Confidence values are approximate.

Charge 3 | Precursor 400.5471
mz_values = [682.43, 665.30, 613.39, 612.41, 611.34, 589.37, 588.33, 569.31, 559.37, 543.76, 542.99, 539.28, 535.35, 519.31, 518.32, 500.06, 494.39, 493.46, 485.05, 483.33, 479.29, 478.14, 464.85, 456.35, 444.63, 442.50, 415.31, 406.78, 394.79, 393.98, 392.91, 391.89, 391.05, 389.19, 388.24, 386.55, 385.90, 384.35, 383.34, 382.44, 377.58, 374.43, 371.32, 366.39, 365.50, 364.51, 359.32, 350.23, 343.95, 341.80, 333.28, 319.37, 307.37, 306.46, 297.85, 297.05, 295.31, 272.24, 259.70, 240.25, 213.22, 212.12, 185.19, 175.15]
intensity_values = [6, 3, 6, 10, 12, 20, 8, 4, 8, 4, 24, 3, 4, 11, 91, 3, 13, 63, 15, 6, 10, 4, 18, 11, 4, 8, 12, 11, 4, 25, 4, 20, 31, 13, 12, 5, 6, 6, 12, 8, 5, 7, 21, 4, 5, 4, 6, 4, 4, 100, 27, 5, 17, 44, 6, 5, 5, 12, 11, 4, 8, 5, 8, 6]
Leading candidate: RDPNQAFVPR
Match confidence: 99%
Competing matches: none found
Chemical formula: C52H82N18O15
Monoisotopic mass: 1198.6207 Da
Mass error: -1.0 ppm
Bond coverage: 7 of 9
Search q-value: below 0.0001
Observed mass: 1198.619 Da
Identified fragments: y1 175.15, y2 272.24, y3 371.32, y4 518.32, y4²⁺ 259.70, y5 589.37, y5²⁺ 295.31, y6²⁺ 359.32, b3²⁺ 185.19, b4 483.33, b5 611.34, b5²⁺ 306.46, b6 682.43, b6²⁺ 341.80, b7²⁺ 415.31, y8²⁺ or b8²⁺ 464.85, y4 13C 519.31

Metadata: Source species: Magallana gigas. Conditions of this sample: material: gill mitochondria; extract: phosphoprotein-enriched mitochondrial proteins. The digestion used trypsin. Fragment tolerance: 0.5 m/z.